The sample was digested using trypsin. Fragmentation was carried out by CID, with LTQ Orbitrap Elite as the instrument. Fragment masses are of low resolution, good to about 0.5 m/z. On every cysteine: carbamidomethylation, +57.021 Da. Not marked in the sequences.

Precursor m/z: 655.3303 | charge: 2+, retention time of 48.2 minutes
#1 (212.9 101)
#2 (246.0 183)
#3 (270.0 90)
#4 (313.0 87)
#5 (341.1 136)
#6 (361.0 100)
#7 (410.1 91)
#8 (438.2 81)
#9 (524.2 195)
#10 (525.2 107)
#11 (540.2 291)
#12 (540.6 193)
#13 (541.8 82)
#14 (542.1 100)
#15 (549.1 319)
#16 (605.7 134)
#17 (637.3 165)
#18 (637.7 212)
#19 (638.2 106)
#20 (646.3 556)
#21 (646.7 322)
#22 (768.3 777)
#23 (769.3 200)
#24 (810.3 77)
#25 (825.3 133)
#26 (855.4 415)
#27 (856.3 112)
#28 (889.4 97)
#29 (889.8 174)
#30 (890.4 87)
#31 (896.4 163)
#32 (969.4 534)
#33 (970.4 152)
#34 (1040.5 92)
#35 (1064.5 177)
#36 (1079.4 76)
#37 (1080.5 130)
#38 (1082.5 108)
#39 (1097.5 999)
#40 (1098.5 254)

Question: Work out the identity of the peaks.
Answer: {"y2 +AR": 246.0, "y3 +D": 361.0, "y4 +Y": 524.2, "y6 +PF": 768.3, "y7 +S": 855.4, "y8 +N": 969.4, "y9 +A": 1040.5, "y10 +G": 1097.5, "y10++": 549.1, "y11++ +I": 605.7, "b3 +VIG": 270.0, "b4 +A": 341.1, "b10": 1064.5, "y10-H2O": 1079.4, "b5-NH3": 438.2, "p-H2O++": 646.3, "y7 isotope": 856.3, "y8 isotope": 970.4, "y10 isotope": 1098.5}

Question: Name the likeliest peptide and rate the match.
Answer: VIGANSPFYDAR (very strong)